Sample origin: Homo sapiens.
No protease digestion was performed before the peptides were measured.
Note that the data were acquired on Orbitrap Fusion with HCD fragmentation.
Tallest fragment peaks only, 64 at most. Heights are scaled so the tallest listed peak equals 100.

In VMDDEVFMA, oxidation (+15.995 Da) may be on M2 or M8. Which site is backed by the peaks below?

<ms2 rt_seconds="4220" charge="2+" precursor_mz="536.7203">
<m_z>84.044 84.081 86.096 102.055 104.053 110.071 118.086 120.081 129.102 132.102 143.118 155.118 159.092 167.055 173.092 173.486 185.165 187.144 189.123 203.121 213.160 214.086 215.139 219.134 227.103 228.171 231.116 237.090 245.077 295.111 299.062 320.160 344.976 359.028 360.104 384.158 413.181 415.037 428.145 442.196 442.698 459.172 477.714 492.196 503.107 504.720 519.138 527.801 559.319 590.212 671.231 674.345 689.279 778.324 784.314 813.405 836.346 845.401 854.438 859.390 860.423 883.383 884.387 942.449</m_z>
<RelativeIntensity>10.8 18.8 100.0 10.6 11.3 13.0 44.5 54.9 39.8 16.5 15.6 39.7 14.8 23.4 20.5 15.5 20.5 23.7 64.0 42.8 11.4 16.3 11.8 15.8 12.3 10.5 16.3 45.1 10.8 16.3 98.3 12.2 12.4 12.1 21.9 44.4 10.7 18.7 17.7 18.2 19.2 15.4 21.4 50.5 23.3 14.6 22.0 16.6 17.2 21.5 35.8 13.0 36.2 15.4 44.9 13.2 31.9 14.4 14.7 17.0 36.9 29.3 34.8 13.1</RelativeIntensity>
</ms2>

The site is M8, and the peptide is written VMDDEVFM[Oxidation]A. With the modification on M8 there is a fit to y2 at 237.090, y3 at 384.158 and b6 at 689.279; with it on M2 there is not.

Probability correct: 99%
Fragment annotation:
imm. E-H2O: 84.044
imm. E: 102.055
imm. M: 104.053
imm. F: 120.081
y2-CH4SO: 173.092
a2: 203.121
b2: 231.116
y2: 237.090
y3-CH4SO: 320.160
y3: 384.158
precursor-CH4SO^2: 504.720
b5: 590.212
b6: 689.279
y7-CH4SO: 778.324
b7: 836.346